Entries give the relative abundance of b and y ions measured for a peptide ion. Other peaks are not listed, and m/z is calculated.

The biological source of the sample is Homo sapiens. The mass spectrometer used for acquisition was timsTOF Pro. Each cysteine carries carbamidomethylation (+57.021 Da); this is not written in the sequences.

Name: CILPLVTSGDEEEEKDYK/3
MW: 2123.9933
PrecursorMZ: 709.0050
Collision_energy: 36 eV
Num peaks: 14
274.122 40 b_2
387.206 100 b_3
484.259 40 b_4
597.343 41 b_5
715.302 85 y_12 2+
764.836 71 y_13 2+
869.905 48 y_15 2+
884.491 38 b_8
926.447 93 y_16 2+
940.426 35 y_7
1184.495 41 y_9
1241.517 52 y_10
1328.549 37 y_11
1429.597 49 y_12

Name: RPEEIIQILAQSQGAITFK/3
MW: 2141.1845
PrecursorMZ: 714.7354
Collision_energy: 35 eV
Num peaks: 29
294.181 47 y_2
313.169 42 b_5 2+
369.711 50 b_6 2+
383.204 24 b_3
395.229 51 y_3
433.740 55 b_7 2+
490.264 85 y_9 2+
490.282 26 b_8 2+
508.313 34 y_4
512.246 38 b_4
525.783 50 y_10 2+
546.824 54 b_9 2+
625.330 41 b_5
636.372 56 y_6
646.372 49 b_11 2+
689.888 51 b_12 2+
738.414 49 b_6
764.430 35 y_7
782.428 41 b_14 2+
817.947 39 b_15 2+
851.462 99 y_8
866.473 100 b_7
979.521 72 y_9
979.557 41 b_8
1050.558 24 y_10
1092.641 5 b_9
1163.642 25 y_11
1163.678 44 b_10
1291.737 16 b_11

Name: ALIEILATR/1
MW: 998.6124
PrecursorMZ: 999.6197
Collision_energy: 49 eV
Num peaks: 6
347.204 59 y_3
427.255 51 b_4
540.339 80 b_5
573.372 37 y_5
653.423 64 b_6
724.460 100 b_7

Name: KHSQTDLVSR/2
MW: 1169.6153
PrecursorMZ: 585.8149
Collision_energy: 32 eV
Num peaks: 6
474.303 100 y_4
589.330 66 y_5
690.378 63 y_6
818.437 33 y_7
905.469 88 y_8
1042.528 61 y_9

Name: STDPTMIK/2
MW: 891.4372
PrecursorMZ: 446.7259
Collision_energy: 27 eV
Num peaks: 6
391.237 99 y_3
492.285 67 y_4
502.214 95 b_5
589.338 100 y_5
704.365 89 y_6
805.412 67 y_7